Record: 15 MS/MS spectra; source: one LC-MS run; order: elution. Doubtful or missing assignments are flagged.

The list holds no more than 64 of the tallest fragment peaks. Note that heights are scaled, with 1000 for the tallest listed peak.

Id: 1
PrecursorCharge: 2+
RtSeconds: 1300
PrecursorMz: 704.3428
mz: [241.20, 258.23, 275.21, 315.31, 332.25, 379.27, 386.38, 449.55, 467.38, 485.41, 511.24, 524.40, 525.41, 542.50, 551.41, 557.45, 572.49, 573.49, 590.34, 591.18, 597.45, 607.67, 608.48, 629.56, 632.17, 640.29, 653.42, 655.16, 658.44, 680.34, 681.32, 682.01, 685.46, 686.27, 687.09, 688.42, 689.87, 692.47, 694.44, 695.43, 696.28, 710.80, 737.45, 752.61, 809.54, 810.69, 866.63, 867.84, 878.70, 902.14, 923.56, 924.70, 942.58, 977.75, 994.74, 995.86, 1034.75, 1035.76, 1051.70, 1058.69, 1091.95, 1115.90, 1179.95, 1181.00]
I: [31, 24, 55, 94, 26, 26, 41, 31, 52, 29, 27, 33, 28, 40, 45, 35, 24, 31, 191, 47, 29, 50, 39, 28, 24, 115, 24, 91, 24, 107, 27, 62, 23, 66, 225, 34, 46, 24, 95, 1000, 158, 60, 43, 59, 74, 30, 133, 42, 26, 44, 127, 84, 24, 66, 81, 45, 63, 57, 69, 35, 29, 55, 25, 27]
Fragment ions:
ion	m/z
y2	275.21
y4	551.41
y5	737.45
y6	866.63
y7	923.56
y8	1051.70
y9^2	590.34
y10^2	640.29
b4	485.41
b5	542.50
y2-NH3	258.23
y3-H2O	386.38
b4-H2O	467.38
b5-H2O	524.40
b6-H2O	653.42
precursor-H2O^2	695.43
y7 isotope	924.70
First choice: EVKQGEE[Carbamidomethyl]FEQK
Confidence: 30%
Other contenders: EVKQGEEFE[Carbamidomethyl]QK, probability 20%; EVKQGE[Carbamidomethyl]EFEQK, probability 15%; EVK[Carbamidomethyl]QGEEFEQK, probability 5%
The site of the modification is ambiguous.

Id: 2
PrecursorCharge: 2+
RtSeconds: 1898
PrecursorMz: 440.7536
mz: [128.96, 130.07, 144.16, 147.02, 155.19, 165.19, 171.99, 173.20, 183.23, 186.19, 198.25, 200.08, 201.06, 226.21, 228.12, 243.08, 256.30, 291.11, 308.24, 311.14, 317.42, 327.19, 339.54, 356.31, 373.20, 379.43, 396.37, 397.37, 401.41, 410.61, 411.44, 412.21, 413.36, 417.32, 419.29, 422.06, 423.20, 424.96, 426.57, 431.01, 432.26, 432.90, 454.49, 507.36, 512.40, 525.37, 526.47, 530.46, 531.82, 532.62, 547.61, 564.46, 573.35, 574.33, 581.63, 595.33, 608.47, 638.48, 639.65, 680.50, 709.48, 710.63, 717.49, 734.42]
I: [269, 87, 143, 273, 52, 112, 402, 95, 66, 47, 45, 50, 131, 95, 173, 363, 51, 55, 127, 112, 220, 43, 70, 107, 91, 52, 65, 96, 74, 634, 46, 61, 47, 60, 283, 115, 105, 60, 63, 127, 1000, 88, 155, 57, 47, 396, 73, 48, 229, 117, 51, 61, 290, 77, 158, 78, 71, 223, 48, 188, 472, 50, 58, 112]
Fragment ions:
ion	m/z
y1	147.02
y3	317.42
y4	454.49
y5	525.37
y6	638.48
y7	709.48
b1	171.99
b2	243.08
b3	356.31
b5	564.46
b7	734.42
y5-H2O	507.36
b2-NH3	226.21
b7-NH3	717.49
a1	144.16
y5 isotope	526.47
y6 isotope	639.65
y7 isotope	710.63
First choice: [Carbamyl]-QALAHGLK
Confidence: 85%
Precursor mass error: -0.0 ppm

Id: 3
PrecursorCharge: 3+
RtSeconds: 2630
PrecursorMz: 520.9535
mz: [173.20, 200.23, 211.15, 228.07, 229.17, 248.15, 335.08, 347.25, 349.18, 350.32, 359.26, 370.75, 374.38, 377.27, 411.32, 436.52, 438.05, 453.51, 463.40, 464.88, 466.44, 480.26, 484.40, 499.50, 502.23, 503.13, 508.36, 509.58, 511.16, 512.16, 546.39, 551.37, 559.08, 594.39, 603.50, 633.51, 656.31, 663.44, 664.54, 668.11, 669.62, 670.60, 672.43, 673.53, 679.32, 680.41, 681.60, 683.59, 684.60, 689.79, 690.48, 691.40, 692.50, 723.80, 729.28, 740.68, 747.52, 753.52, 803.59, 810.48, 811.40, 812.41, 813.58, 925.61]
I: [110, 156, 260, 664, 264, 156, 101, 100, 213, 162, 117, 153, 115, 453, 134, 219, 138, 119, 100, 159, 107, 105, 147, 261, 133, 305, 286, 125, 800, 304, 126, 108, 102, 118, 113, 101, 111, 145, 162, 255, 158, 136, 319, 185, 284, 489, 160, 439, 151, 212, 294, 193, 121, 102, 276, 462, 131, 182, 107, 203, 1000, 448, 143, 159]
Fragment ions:
ion	m/z
y6	546.39
y7	633.51
y8	690.48
y9^2	411.32
b4	499.50
b6	669.62
b7	740.68
b8^2	436.52
b9^2	464.88
b10^2	508.36
b14^2	672.43
First choice: K[Carbamidomethyl]AEIGIAMGSGTAVAK
Confidence: 40%
Other contenders: KAE[Carbamidomethyl]IGIAMGSGTAVAK, probability 20%; [Carbamidomethyl]-KAEIGIAMGSGTAVAK, probability 10%
The site of the modification is ambiguous.

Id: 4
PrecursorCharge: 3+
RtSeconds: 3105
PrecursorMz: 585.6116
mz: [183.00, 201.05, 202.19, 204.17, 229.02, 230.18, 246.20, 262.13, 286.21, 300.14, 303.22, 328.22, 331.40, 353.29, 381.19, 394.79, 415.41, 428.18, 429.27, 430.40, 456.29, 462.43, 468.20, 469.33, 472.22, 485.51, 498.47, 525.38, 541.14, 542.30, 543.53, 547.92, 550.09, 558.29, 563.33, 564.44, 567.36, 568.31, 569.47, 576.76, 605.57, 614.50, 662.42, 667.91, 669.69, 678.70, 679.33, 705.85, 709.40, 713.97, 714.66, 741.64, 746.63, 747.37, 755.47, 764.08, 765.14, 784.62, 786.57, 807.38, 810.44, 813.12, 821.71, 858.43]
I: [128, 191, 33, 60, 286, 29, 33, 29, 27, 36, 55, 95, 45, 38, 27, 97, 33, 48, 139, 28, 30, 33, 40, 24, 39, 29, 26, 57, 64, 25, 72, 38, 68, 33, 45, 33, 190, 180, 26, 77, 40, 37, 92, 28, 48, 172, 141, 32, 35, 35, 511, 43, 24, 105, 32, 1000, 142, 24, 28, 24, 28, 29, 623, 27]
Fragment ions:
ion	m/z
y2	246.20
y4	563.33
y9^2	614.50
y10^2	678.70
y11^2	714.66
y12^2	764.08
y13^2	821.71
b2	229.02
b3	328.22
b11^2	662.42
a2	201.05
First choice: IDVAEEEKYDME[Carbamidomethyl]VK
Confidence: 35%
Other contenders: IDVAEEEK[Carbamidomethyl]YDMEVK, probability 15%; IDVAEEEKYDM[Carbamidomethyl]EVK, probability 10%; IDVAEEEKYDMEVK[Carbamidomethyl], probability 10%
The site of the modification is ambiguous.

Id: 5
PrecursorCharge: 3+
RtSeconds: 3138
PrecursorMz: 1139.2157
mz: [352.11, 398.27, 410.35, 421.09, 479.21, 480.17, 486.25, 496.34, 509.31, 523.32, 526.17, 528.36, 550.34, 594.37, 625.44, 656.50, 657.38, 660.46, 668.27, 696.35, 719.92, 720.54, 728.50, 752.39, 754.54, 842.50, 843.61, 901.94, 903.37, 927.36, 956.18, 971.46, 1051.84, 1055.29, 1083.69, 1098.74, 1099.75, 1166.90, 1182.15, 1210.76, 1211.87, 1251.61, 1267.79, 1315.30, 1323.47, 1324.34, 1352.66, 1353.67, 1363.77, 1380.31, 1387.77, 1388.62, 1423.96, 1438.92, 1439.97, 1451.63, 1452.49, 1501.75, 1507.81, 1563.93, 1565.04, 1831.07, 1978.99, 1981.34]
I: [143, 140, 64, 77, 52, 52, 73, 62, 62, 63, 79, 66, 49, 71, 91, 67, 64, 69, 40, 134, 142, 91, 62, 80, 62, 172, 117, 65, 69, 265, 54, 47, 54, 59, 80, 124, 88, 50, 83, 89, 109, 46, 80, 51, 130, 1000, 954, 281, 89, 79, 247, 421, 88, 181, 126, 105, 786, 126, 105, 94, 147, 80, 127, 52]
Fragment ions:
ion	m/z
y5	528.36
y7	656.50
y9	842.50
y12	1098.74
y16	1438.92
y16^2	719.92
y20^2	927.36
y26^2	1182.15
y27^2	1210.76
y30^2	1352.66
y30^3	901.94
y33^2	1451.63
b15	1251.61
b19	1563.93
b22	1831.07
b5-NH3	398.27
b6-H2O	496.34
b8-NH3	625.44
b9-NH3	696.35
b10-H2O	752.39
y31^2 or b17-H2O	1387.77
y9 isotope	843.61
y12 isotope	1099.75
y16 isotope	1439.97
First choice: GNDGAVGAAGP[Oxidation]P[Oxidation]GPTGPTGPP[Oxidation]GFP[Oxidation]GAVGAKGEAGPQGAR
Confidence: 30%

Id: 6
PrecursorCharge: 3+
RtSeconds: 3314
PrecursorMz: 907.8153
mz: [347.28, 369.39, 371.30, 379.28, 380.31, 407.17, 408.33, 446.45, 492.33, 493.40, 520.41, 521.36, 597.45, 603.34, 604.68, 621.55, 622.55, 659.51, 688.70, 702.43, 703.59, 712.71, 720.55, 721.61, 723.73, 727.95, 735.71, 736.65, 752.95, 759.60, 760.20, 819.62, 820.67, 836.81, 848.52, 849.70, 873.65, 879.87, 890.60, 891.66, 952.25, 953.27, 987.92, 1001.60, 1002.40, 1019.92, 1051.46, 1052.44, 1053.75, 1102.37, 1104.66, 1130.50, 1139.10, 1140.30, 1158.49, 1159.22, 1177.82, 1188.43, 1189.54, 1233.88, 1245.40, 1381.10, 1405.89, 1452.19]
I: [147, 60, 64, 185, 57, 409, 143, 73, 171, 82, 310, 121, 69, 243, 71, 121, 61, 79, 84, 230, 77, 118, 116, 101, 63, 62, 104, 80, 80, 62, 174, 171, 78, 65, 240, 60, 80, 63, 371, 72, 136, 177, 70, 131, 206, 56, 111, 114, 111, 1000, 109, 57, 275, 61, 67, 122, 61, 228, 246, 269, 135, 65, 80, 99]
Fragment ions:
ion	m/z
y3	347.28
y4	446.45
y7	659.51
y18^2	952.25
y19^2	1001.60
y20^2	1051.46
y22^2	1158.49
b4	407.17
b5	520.41
b6	621.55
b7	720.55
b8	819.62
b9	890.60
b19^3	688.70
b23^2	1188.43
b6-H2O	603.34
b7-H2O	702.43
b9-NH3	873.65
a4	379.28
a5	492.33
b4 isotope	408.33
b5 isotope	521.36
b6 isotope	622.55
b7-H2O isotope	703.59
b8 isotope	820.67
b9 isotope	891.66
First choice: Q[Ammonia-loss]GTHITVVAHSRPVGHC[Carbamidomethyl]LEAAAVLSK
Confidence: 35%

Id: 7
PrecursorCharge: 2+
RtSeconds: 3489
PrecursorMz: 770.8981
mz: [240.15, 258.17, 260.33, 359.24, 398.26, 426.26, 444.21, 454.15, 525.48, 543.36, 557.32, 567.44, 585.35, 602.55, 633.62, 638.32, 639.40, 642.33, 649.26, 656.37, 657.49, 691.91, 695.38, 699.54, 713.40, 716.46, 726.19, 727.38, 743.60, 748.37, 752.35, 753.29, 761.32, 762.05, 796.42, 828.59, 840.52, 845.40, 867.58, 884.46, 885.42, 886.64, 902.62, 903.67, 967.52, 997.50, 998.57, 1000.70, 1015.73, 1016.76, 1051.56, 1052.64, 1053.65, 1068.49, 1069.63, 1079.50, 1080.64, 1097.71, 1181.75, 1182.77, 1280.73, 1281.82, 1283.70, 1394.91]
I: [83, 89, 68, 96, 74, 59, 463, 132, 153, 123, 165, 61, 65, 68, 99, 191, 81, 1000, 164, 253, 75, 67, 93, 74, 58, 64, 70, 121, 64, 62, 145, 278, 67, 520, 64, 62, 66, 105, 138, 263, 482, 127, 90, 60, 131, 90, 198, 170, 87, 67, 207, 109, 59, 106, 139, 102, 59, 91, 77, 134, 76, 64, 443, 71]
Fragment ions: no ion series assigned
First choice: no peptide assigned

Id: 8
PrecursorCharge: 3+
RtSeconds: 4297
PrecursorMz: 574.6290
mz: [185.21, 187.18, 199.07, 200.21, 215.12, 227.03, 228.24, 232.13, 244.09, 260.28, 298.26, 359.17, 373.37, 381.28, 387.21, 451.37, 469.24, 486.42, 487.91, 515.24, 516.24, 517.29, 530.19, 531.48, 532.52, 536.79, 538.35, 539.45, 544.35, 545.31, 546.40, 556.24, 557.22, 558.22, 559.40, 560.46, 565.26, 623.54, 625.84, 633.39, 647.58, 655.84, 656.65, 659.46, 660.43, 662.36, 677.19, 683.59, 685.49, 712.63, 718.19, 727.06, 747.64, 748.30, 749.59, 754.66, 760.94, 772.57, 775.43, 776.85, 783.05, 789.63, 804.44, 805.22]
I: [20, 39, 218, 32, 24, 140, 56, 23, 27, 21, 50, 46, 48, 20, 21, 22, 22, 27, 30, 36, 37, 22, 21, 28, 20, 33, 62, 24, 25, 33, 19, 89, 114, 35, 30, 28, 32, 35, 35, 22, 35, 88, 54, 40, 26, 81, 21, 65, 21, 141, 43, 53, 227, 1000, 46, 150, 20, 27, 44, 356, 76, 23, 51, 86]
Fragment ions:
ion	m/z
y5	659.46
y6	772.57
y12^2	747.64
y13^2	776.85
First choice: [Carbamidomethyl]-IGEDYISDLDQLRK
Confidence: 70%

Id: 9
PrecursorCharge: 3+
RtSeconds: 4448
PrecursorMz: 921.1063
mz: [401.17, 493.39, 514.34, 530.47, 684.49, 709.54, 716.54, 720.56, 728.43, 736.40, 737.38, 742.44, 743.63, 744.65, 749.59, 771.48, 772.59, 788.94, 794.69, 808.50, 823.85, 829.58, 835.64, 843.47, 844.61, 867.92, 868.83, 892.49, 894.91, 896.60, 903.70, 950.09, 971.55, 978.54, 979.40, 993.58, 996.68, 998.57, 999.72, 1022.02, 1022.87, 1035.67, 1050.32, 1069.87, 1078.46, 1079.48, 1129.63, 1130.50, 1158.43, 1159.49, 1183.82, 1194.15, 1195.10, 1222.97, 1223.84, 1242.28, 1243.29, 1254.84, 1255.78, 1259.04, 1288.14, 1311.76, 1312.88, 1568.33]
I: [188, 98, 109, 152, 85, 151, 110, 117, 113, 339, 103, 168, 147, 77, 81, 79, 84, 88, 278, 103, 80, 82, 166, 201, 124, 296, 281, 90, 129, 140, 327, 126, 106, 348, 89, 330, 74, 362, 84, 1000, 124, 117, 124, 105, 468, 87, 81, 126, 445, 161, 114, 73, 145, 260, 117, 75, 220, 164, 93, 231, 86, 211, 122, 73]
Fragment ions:
ion	m/z
y4	530.47
y6	742.44
y7	843.47
y13^2	716.54
y15^2	794.69
y16^2	867.92
y20^2	1129.63
y21^2	1194.15
y23^3	892.49
b12^2	709.54
b16^2	903.70
y9-NH3	996.68
y7 isotope	844.61
First choice: STE[Carbamidomethyl]EC[Carbamidomethyl]LSYFGVSETTGLTPDQVKR
Confidence: 10%
Other contenders: [Carbamidomethyl]-STEEC[Carbamidomethyl]LSYFGVSETTGLTPDQVKR, probability 10%; STEEC[Carbamidomethyl]LSYFGVSE[Carbamidomethyl]TTGLTPDQVKR, probability 10%; STEE[Carbamidomethyl]C[Carbamidomethyl]LSYFGVSETTGLTPDQVKR, probability 5%
The site of the modification is ambiguous.

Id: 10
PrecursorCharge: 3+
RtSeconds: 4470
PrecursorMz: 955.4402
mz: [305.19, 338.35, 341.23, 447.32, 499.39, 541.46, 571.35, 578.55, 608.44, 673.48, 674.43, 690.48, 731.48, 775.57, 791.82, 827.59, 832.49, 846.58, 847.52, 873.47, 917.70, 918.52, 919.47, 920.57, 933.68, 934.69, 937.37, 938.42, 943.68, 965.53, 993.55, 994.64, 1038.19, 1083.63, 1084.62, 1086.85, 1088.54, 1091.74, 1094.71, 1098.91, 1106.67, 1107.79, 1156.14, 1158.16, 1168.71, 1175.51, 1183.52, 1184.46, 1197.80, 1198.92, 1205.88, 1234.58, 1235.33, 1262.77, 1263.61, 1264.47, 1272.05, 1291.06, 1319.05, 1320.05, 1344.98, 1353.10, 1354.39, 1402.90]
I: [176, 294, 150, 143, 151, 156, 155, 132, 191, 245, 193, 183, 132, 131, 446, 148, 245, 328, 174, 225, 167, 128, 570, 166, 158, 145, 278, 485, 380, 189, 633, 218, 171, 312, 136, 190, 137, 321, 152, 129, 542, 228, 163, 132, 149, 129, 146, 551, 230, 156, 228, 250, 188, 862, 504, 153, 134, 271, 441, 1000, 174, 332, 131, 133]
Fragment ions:
ion	m/z
y4	571.35
y5	731.48
y6	832.49
y8	1091.74
y16^2	1038.19
y19^2	1183.52
y21^2	1262.77
y22^2	1319.05
b3	341.23
b5	499.39
b22^3	873.47
b9-H2O	919.47
First choice: QVIGTGSFFPKGEDFYC[Carbamidomethyl]VTC[Carbamidomethyl]H[Carbamidomethyl]ETK
Confidence: 20%
Other contenders: QVIGTGSFFPKGEDFYC[Carbamidomethyl]VTC[Carbamidomethyl]HE[Carbamidomethyl]TK, probability 10%
The site of the modification is ambiguous.

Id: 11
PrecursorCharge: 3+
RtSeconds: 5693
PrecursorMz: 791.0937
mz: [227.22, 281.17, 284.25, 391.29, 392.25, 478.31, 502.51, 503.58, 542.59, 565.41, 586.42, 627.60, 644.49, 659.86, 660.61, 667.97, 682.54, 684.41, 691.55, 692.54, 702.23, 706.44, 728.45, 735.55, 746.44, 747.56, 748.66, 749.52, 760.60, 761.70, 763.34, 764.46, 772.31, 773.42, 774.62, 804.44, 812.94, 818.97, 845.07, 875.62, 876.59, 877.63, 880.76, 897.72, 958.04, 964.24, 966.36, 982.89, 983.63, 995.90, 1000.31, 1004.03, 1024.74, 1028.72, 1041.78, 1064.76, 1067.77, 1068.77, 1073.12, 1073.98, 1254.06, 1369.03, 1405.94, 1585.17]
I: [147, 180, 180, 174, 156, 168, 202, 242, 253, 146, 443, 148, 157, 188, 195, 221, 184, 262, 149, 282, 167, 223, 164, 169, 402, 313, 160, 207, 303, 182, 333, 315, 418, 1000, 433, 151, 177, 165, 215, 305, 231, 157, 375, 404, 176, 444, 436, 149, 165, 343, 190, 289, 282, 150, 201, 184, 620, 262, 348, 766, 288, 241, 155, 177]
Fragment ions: no ion series assigned
First choice: unidentified

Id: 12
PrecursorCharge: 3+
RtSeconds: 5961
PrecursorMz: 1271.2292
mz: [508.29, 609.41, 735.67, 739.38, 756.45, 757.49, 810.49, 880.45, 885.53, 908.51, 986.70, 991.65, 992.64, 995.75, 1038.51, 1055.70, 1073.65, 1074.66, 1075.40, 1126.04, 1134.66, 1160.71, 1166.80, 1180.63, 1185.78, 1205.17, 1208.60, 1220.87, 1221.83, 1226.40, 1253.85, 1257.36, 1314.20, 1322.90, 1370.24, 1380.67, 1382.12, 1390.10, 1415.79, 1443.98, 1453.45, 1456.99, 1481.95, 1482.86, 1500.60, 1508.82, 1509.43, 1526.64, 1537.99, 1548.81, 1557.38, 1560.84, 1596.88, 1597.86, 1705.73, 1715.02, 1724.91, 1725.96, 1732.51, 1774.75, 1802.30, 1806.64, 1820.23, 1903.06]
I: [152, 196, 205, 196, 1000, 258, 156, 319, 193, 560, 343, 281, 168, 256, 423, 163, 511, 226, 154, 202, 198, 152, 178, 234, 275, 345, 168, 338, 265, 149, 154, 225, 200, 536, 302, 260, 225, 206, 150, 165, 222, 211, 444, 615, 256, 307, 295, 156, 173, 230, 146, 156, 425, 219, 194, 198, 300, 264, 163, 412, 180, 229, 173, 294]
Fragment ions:
ion	m/z
y7	756.45
y8	885.53
y9	986.70
y10	1073.65
y11	1220.87
y12	1380.67
y13	1481.95
y14	1596.88
y15	1724.91
y18^2	991.65
y22^2	1257.36
y26^2	1508.82
y31^2	1806.64
b23^2	1370.24
b27^2	1557.38
b27^3	1038.51
y19^2 or y10-H2O	1055.70
y7 isotope	757.49
y10 isotope	1074.66
y11 isotope	1221.83
y14 isotope	1597.86
y15 isotope	1725.96
First choice: TVM[Oxidation]DDFAQFLDT[Dehydrated]C[Carbamidomethyl]C[Carbamidomethyl]KAADKDTC[Carbamidomethyl]FSTEGPNLVTR
Confidence: 50%
Other contenders: TVM[Oxidation]DDFAQFLDTC[Carbamidomethyl]C[Carbamidomethyl]KAAD[Dehydrated]KDTC[Carbamidomethyl]FSTEGPNLVTR, probability 15%; TVM[Oxidation]DDFAQFLD[Dehydrated]TC[Carbamidomethyl]C[Carbamidomethyl]KAADKDTC[Carbamidomethyl]FSTEGPNLVTR, probability 5%
The site of the modification is ambiguous.

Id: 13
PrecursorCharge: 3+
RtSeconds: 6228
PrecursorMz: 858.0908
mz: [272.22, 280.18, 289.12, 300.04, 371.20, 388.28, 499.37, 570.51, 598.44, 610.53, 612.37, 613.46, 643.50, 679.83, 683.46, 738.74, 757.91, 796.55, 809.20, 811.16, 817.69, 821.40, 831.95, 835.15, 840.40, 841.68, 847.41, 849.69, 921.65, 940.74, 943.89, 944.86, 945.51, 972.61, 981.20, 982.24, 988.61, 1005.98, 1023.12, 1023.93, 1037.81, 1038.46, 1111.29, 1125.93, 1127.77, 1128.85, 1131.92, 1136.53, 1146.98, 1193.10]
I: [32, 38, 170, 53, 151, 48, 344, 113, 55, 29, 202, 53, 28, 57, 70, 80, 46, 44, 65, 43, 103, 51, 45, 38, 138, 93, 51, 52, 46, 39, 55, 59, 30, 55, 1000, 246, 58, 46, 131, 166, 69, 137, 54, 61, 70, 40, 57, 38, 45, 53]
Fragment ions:
ion	m/z
y13^2	817.69
y15^2	945.51
y16^2	981.20
y17^2	1037.81
b5	499.37
b6	612.37
b7	683.46
b9-H2O	921.65
a3	272.22
b6 isotope	613.46
First choice: DLAKALAKQC[Carbamidomethyl]VVFNC[Carbamidomethyl]SD[Carbamidomethyl]GLDYK
Confidence: 20%
Other contenders: DLAKALAKQC[Carbamidomethyl]VVFNC[Carbamidomethyl]SDGLD[Carbamidomethyl]YK, probability 15%
The site of the modification is ambiguous.

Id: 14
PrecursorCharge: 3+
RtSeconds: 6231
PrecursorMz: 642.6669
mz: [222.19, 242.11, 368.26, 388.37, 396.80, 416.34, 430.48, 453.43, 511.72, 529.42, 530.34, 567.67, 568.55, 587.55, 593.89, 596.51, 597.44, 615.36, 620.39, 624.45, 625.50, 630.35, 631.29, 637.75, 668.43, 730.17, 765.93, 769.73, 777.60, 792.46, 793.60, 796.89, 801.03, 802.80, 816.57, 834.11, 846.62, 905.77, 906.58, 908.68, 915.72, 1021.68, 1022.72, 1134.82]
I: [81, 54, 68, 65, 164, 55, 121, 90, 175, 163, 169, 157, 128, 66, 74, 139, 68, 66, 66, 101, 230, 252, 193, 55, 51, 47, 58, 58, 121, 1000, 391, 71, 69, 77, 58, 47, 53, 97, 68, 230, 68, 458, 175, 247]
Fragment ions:
ion	m/z
y6	596.51
y8	792.46
y8^2	396.80
y9	905.77
y9^2	453.43
b5	630.35
b7	908.68
b8	1021.68
b8^2	511.72
b9	1134.82
b13^2	730.17
y15-H2O^2	834.11
b6 or y14^2	777.60
y6 isotope	597.44
y8 isotope	793.60
y9 isotope	906.58
b8 isotope	1022.72
First choice: [Carbamidomethyl]-LAMQEFMILPVGASSFK
Confidence: 35%

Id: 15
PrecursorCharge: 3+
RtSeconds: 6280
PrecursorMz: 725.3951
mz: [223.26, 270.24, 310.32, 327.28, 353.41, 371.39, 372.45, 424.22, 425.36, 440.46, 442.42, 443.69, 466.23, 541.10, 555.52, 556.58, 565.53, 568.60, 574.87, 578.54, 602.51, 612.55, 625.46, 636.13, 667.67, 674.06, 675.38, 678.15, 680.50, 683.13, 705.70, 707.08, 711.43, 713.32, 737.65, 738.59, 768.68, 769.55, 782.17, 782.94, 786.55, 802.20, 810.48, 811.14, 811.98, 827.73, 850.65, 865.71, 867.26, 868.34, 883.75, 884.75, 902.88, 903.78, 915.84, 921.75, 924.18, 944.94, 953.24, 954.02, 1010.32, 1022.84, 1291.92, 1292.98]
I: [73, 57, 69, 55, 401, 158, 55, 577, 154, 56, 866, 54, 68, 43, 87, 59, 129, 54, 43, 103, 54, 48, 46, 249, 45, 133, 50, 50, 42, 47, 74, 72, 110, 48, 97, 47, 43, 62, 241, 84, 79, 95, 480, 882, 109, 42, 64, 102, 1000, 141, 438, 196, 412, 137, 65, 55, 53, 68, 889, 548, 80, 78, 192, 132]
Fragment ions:
ion	m/z
y7	786.55
y8	883.75
y10^2	568.60
y11^2	625.46
y14^2	782.17
y15^2	810.48
y16^2	867.26
y16^3	578.54
y17^2	902.88
y18^2	953.24
y18^3	636.13
b3	371.39
b4	442.42
b5	555.52
b6	612.55
b12	1291.92
y7-H2O	768.68
y7-NH3	769.55
y8-H2O	865.71
b3-H2O	353.41
b3 isotope	372.45
y8 isotope	884.75
b12 isotope	1292.98
First choice: [Carbamyl]-LITAIGDVVNHDPAVGDRLR
Confidence: 90%
Precursor mass error: +1.4 ppm

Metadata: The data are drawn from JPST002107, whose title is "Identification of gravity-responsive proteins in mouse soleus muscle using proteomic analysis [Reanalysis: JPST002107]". Source organism: Mus musculus. Sample conditions: strain: C57BL/6J; material: soleus muscle; treatment: spaceflight. Protease for the digest: trypsin. MS instrument: LTQ Orbitrap Elite. Expect fragment mass errors of up to 0.5 m/z.